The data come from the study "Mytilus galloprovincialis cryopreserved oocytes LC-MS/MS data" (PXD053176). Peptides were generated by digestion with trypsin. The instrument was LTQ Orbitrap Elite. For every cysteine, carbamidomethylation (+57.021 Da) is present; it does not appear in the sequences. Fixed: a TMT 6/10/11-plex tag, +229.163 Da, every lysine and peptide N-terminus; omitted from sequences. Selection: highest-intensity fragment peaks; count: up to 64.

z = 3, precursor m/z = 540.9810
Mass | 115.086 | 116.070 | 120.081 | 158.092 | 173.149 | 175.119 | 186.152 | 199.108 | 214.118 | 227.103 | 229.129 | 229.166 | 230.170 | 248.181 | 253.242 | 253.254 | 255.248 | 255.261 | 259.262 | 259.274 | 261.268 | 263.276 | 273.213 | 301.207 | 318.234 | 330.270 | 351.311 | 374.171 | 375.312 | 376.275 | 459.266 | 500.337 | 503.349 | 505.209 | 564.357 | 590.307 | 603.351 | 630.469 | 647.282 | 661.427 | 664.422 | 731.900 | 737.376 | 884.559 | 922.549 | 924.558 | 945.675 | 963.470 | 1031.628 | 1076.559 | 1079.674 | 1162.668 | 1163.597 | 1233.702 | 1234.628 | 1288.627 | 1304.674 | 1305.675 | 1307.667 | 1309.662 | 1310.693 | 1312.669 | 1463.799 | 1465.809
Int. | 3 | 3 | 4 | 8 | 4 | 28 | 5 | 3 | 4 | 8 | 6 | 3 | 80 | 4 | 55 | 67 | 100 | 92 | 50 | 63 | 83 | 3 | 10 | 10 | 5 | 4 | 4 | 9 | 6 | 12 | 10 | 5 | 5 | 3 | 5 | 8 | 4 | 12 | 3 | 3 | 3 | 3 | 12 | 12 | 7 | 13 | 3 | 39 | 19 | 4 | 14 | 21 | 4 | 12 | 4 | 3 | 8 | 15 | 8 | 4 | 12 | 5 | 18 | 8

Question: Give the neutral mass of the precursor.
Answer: 1619.921 Da. Working: subtract the proton mass 1.00728 from the m/z, then multiply by 3.

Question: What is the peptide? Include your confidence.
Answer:
1) AKPEFMAAAAR (confident, 99%)

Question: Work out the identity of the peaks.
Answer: 175.119: y_1, 459.266: y_5, 590.307: y_6, 737.376: y_7, 963.470: y_9, 301.207: b_1, 884.559: b_4, 1031.628: b_5, 1162.668: b_6, 1233.702: b_7, 158.092: y_1-NH3, 229.129: y_2-NH3, 273.213: a_1, 630.469: a_2, 214.118: int AAA, 374.171: int PEF, 505.209: int PEFM, 647.282: int PEFMAA, 120.081: Imm-F, 230.170: whole tag

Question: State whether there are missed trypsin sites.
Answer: Zero missed sites.

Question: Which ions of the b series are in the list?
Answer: b1, b4, b5, b6 and b7.